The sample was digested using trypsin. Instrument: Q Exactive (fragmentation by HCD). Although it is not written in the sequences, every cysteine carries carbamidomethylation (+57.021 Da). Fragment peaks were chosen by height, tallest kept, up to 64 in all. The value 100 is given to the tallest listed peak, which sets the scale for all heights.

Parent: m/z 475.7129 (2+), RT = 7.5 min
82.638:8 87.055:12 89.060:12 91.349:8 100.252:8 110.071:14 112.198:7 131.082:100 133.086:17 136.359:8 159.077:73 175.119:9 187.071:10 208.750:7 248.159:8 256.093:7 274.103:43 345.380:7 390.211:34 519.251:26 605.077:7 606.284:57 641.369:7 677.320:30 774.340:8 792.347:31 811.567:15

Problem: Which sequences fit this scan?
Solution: SADASEGSAR
Confidence: 0.99

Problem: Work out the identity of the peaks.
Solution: 175.12 y1, 390.21 y4, 519.25 y5, 606.28 y6, 677.32 y7, 792.35 y8, 159.08 b2, 274.10 b3, 774.34 y8-H2O, 256.09 b3-H2O, 131.08 a2, 187.07 internal-AD